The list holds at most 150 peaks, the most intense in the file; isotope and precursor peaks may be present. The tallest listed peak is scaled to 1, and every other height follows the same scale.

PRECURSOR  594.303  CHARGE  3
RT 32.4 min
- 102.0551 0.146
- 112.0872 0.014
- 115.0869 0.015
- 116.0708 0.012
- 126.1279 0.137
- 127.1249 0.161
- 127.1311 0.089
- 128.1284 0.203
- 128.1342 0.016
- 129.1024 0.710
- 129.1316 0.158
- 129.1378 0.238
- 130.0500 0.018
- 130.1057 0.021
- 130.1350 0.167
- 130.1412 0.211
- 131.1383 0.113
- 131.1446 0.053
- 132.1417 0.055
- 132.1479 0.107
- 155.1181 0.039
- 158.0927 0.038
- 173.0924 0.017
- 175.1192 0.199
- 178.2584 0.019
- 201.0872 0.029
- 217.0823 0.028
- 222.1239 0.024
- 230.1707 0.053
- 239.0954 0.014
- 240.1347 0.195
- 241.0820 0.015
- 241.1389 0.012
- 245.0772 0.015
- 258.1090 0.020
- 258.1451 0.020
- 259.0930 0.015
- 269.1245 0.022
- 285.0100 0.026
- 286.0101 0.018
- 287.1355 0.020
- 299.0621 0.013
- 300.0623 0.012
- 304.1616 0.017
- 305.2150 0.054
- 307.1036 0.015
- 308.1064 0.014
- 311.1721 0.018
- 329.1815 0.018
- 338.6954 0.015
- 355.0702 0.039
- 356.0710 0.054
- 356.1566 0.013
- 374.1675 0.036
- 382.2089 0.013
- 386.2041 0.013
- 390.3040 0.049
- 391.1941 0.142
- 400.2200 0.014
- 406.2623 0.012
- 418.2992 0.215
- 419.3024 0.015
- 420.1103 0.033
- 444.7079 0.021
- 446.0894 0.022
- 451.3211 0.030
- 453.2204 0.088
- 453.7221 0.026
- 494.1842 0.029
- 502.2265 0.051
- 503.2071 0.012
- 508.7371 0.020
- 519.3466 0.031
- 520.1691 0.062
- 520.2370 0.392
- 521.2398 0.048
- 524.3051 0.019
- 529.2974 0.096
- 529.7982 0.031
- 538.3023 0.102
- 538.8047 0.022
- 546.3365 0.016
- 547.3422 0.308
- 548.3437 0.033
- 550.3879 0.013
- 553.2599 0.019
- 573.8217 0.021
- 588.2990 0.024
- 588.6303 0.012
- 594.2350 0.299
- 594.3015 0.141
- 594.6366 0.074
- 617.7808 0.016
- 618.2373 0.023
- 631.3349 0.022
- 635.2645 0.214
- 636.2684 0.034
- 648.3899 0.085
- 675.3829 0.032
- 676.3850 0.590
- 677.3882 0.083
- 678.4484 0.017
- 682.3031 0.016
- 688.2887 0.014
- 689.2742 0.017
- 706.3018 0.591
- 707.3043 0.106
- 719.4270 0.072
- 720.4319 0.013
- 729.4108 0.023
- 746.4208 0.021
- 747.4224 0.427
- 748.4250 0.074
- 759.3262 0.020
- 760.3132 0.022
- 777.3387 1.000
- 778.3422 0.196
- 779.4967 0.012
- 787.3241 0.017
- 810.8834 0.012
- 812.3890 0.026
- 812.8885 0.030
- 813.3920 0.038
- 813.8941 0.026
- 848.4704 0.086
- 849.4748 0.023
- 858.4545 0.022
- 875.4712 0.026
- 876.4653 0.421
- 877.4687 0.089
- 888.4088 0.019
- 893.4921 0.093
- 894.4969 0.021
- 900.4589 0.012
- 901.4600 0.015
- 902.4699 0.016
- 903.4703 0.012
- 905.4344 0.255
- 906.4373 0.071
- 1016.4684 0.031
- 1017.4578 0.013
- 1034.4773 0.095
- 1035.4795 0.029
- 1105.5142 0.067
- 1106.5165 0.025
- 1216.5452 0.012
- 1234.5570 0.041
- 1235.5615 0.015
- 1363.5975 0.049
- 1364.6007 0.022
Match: LEEAEK[TMTpro]AADESER [near certain, 99%]
Modified residues: a TMTpro tag on K6
Calculated mass: 1779.8811 Da
Observed mass: 1779.887 Da
Labelled peaks: 175.1192 = y1 | 304.1616 = y2 | 391.1941 = y3 | 520.2370 = y4 | 635.2645 = y5 | 706.3018 = y6 | 777.3387 = y7 | 538.3023 = b7^2 | 573.8217 = b8^2 | 631.3349 = b9^2 | 158.0927 = y1-NH3 | 287.1355 = y2-NH3 | 374.1675 = y3-NH3 | 502.2265 = y4-H2O | 503.2071 = y4-NH3 | 618.2373 = y5-NH3 | 688.2887 = y6-H2O | 689.2742 = y6-NH3 | 759.3262 = y7-H2O | 760.3132 = y7-NH3 | 529.2974 = b7-H2O^2 | 588.2990 = precursor-H2O^3 | 594.3015 = precursor^3 | 258.1090 = internal-AAD | 102.0551 = E immonium | 112.0872 = R-NH3 immonium | 305.2150 = tag ion | 126.1279 = tag reporter | 127.1249 = tag reporter | 127.1311 = tag reporter | 128.1284 = tag reporter | 128.1342 = tag reporter | 129.1316 = tag reporter | 129.1378 = tag reporter | 130.1350 = tag reporter | 130.1412 = tag reporter | 131.1383 = tag reporter | 131.1446 = tag reporter | 132.1417 = tag reporter | 132.1479 = tag reporter | 521.2398 = y4 iso1 | 529.7982 = b7-H2O^2 iso1 | 538.8047 = b7^2 iso1 | 588.6303 = precursor-H2O^3 iso1 | 594.6366 = precursor^3 iso1 | 636.2684 = y5 iso1 | 707.3043 = y6 iso1 | 778.3422 = y7 iso1

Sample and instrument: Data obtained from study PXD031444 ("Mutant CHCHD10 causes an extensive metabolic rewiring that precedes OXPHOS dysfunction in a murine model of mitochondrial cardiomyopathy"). Source species: Mus musculus. Sample details: material: heart. The protein sample was treated with trypsin for digestion. The spectra come from Orbitrap Fusion Lumos, and fragmentation was by HCD.